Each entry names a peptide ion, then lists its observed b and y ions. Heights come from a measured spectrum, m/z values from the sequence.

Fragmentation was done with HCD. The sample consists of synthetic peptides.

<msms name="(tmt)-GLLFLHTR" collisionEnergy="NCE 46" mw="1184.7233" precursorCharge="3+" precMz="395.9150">
<mass_to_charge>175.119 207.116 276.167 287.192 400.276 413.226 513.360 526.310 660.428 673.378</mass_to_charge>
<RelativeIntensity>37 6 23 95 100 20 27 8 2 1</RelativeIntensity>
<ann>"y1" "y3^2" "y2" "b1" "b2" "y3" "b3" "y4" "b4" "y5"</ann>
</msms>

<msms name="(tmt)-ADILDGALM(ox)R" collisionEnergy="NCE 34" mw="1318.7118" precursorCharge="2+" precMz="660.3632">
<mass_to_charge>175.119 301.207 322.154 416.234 529.318 563.297 642.402 678.324 757.429 791.408 814.451 885.488 904.492 998.572 1019.519 1145.607</mass_to_charge>
<RelativeIntensity>34 18 2 65 21 53 16 2 100 3 9 30 9 14 3 3</RelativeIntensity>
<ann>"y1" "b1" "y2" "b2" "b3" "y5" "b4" "y6" "b5" "y7" "b6" "b7" "y8" "b8" "y9" "b9"</ann>
</msms>

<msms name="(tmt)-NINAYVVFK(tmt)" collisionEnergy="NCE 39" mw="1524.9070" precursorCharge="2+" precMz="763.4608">
<mass_to_charge>344.213 376.276 457.297 523.344 571.340 622.413 642.377 721.481 805.441 884.544 904.509 955.581 1003.577 1069.624 1150.646</mass_to_charge>
<RelativeIntensity>100 35 31 40 63 27 55 12 53 7 22 5 7 4 1</RelativeIntensity>
<ann>"b1" "y1" "b2" "y2" "b3" "y3" "b4" "y4" "b5" "y5" "b6" "y6" "b7" "y7" "b8"</ann>
</msms>

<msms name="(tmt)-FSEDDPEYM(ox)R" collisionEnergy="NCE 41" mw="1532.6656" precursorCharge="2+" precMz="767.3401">
<mass_to_charge>175.119 377.239 464.271 593.313 708.340 711.313 823.367 920.420 1049.463</mass_to_charge>
<RelativeIntensity>36 23 11 14 39 5 100 4 12</RelativeIntensity>
<ann>"y1" "b1" "b2" "b3" "b4" "y5" "b5" "b6" "b7"</ann>
</msms>

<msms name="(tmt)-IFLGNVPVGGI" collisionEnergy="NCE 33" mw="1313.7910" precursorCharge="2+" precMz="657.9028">
<mass_to_charge>132.102 189.123 246.145 343.254 345.213 442.266 490.323 603.407 660.428 774.471 873.540 1069.661 1126.682</mass_to_charge>
<RelativeIntensity>11 5 9 8 5 71 9 12 10 97 100 8 2</RelativeIntensity>
<ann>"y1" "y2" "y3" "b1" "y4" "y5" "b2" "b3" "b4" "b5" "b6" "b8" "b9"</ann>
</msms>

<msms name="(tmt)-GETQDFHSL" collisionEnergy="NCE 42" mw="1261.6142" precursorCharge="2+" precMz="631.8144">
<mass_to_charge>110.071 132.102 219.134 287.192 356.193 416.234 517.282 522.751 645.341 760.367 907.436</mass_to_charge>
<RelativeIntensity>92 1 2 3 6 13 10 1 8 100 14</RelativeIntensity>
<ann>"H immonium" "y1" "y2" "b1" "y3" "b2" "b3" "b7^2" "b4" "b5" "b6"</ann>
</msms>